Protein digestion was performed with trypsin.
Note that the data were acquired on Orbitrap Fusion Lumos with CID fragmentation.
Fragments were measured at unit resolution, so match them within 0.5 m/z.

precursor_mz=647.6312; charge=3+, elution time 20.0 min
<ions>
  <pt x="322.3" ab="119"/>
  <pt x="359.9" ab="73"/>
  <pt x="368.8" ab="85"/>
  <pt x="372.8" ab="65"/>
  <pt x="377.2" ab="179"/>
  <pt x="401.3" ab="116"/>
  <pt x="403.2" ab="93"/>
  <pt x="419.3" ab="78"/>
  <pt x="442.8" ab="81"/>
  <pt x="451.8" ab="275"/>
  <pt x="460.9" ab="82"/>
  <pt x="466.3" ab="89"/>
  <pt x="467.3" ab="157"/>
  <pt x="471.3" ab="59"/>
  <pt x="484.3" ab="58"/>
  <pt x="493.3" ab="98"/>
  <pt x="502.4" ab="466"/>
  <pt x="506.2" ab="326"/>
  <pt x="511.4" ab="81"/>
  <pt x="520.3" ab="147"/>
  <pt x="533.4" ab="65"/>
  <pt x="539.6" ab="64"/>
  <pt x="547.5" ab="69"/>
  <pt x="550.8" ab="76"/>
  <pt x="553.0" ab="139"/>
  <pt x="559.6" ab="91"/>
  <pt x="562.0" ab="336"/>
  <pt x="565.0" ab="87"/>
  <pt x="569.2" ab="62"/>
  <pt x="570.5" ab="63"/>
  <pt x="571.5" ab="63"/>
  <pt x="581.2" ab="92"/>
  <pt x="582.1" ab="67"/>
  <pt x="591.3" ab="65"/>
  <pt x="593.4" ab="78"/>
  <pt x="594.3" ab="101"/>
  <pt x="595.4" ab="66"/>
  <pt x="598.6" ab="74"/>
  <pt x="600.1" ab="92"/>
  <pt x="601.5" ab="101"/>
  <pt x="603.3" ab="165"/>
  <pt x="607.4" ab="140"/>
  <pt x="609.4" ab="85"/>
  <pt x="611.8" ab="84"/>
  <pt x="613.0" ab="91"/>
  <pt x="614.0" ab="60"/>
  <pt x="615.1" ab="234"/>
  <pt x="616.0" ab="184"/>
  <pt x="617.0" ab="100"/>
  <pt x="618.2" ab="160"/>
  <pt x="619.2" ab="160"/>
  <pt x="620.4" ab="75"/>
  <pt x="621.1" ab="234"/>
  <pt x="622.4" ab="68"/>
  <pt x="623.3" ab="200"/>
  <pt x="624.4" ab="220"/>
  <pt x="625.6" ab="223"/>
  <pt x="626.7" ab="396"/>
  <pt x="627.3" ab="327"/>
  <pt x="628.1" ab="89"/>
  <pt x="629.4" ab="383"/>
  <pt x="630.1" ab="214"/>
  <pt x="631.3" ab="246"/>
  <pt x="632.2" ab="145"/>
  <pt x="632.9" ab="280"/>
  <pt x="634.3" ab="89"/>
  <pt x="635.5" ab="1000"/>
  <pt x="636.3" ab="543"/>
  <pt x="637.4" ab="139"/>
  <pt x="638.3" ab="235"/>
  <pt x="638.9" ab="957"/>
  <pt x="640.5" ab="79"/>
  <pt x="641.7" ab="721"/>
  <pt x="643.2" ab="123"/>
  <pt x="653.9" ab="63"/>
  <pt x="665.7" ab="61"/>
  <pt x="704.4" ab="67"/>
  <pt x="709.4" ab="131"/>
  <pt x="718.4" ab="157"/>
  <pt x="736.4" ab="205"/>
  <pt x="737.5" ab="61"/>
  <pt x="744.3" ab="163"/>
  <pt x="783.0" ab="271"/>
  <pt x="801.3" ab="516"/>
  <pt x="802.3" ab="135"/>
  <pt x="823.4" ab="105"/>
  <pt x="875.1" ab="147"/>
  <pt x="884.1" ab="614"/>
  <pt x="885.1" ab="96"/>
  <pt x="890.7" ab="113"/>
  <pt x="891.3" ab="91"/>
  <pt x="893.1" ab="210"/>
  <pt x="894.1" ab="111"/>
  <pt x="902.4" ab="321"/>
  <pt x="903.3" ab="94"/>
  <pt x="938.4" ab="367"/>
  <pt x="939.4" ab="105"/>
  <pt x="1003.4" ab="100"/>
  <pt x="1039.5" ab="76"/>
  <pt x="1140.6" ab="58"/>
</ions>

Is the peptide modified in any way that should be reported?
Yes, this peptide carries a TMTpro tag on the N-terminus.

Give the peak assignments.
{"y5++": 322.3, "y6++": 372.8, "y3": 377.2, "y7++": 401.3, "b1": 419.3, "y8++": 451.8, "y9++": 502.4, "y4 or b2": 506.2, "b7-H2O++": 511.4, "b7++": 520.3, "y10-H2O++": 550.8, "b8-H2O++": 562.0, "y11++": 603.3, "parent-H2O+++": 641.7, "y5": 643.2, "y12++": 653.9, "b11-H2O++ or y13-H2O++": 709.4, "y13++ or b11++": 718.4, "b4": 736.4, "b4 isotope": 737.5, "y6": 744.3, "b12++": 783.0, "y7": 801.3, "y7 isotope": 802.3, "b5": 823.4, "b14++": 884.1, "y8": 902.4, "y8 isotope": 903.3, "b6": 938.4, "b6 isotope": 939.4, "y9": 1003.4, "b7": 1039.5, "b8": 1140.6}

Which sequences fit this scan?
[TMTpro]-NSETSDTTGTHESDR - 99%